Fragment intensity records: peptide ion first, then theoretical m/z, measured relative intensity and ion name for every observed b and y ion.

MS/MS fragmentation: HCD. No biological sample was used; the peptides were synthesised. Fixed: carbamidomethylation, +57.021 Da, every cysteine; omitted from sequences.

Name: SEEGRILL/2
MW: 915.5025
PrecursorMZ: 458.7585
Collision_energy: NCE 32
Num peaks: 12
132.102 16 y1
217.082 29 b2
245.186 5 y2
280.127 3 b5++
393.211 2 b7++
514.371 2 y4
559.247 17 b5
571.393 35 y5
672.331 14 b6
700.435 100 y6
785.415 9 b7
829.478 5 y7

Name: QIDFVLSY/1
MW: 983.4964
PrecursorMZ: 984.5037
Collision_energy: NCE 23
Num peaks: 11
242.150 6 b2
269.113 2 y2
357.177 10 b3
382.197 5 y3
481.266 3 y4
504.245 36 b4
603.314 100 b5
628.334 5 y5
716.398 67 b6
743.361 4 y6
803.430 37 b7

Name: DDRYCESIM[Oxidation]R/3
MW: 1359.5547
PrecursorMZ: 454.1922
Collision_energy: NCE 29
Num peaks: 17
175.119 26 y1
218.123 9 y3++
231.061 9 b2
322.154 66 y2
355.632 8 b5++
387.162 56 b3
420.153 7 b6++
435.238 60 y3
463.669 3 b7++
522.270 100 y4
550.226 63 b4
565.758 14 y8++
623.271 3 y9++
651.313 42 y5
710.256 53 b5
839.299 33 b6
926.331 19 b7

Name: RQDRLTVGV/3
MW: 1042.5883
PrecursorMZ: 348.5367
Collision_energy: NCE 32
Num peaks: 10
118.086 100 y1
175.108 36 y2
278.651 60 b4++
285.167 6 b2
335.193 12 b5++
385.717 94 b6++
400.194 28 b3
435.251 19 b7++
463.762 61 b8++
770.427 9 b6

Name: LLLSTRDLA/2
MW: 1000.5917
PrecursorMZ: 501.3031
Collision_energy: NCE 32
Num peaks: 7
227.175 29 b2
474.267 1 y4
575.315 8 y5
662.347 53 y6
775.431 100 y7
799.467 3 b7
888.515 15 y8

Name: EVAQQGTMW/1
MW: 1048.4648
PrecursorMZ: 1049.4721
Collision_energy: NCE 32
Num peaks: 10
205.097 80 y1
229.118 100 b2
300.155 50 b3
336.138 90 y2
428.214 97 b4
556.273 65 b5
613.294 26 b6
622.265 86 y5
714.342 55 b7
750.324 17 y6

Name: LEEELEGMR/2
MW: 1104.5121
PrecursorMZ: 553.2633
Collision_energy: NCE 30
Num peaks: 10
175.119 7 y1
243.134 48 b2
363.181 26 y3
372.177 8 b3
492.223 27 y4
501.219 4 b4
605.308 27 y5
734.350 28 y6
863.393 100 y7
992.435 29 y8

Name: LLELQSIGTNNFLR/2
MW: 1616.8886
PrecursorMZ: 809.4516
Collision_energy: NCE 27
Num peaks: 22
175.119 8 y1
227.175 34 b2
288.203 5 y2
356.218 51 b3
435.271 4 y3
469.302 13 b4
549.314 4 y4
575.304 2 y10++
597.361 9 b5
631.846 3 y11++
663.357 8 y5
684.393 7 b6
696.367 1 y12++
764.405 14 y6
797.477 2 b7
821.426 100 y7
854.498 1 b8
934.510 29 y8
1021.543 74 y9
1149.601 46 y10
1262.685 18 y11
1391.728 13 y12

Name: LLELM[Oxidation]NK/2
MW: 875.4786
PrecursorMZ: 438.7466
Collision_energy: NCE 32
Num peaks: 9
147.113 9 y1
227.175 31 b2
261.156 27 y2
356.218 7 b3
382.205 1 y6++
408.191 28 y3
521.275 38 y4
650.318 100 y5
763.402 48 y6

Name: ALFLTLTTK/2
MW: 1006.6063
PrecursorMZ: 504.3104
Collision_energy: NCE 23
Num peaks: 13
185.128 32 b2
248.160 1 y2
332.197 14 b3
349.208 3 y3
412.250 25 y7++
445.281 3 b4
462.292 5 y4
468.792 4 y8++
546.329 1 b5
563.340 30 y5
676.424 36 y6
823.492 100 y7
936.576 1 y8

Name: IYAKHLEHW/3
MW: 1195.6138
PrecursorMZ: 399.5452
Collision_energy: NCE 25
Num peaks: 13
205.097 8 y1
277.155 4 b2
342.156 7 y2
361.174 8 y5++
425.222 10 y6++
460.741 43 y7++
471.199 4 y3
496.769 4 b8++
542.272 100 y8++
584.283 6 y4
613.346 1 b5
721.342 12 y5
849.437 2 y6

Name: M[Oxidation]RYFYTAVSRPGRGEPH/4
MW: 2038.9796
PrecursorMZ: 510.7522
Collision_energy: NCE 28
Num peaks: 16
156.077 25 y1
253.130 42 y2
388.207 8 y11+++
421.890 21 y12+++
439.697 8 b6++
467.207 8 b3
476.244 8 y13+++
496.755 12 y9++
546.289 42 y10++
581.807 83 y11++
596.626 96 b15+++
614.276 50 b4
628.977 33 b16+++
632.331 100 y12++
713.863 17 y13++
777.339 17 b5

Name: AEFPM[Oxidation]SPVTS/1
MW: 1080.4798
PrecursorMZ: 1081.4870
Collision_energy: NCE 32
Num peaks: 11
201.087 10 b2
207.098 8 y2
348.155 11 b3
403.219 54 y4
445.208 16 b4
490.251 37 y5
592.244 14 b5
679.276 23 b6
734.339 100 y7
875.397 8 b8
881.407 27 y8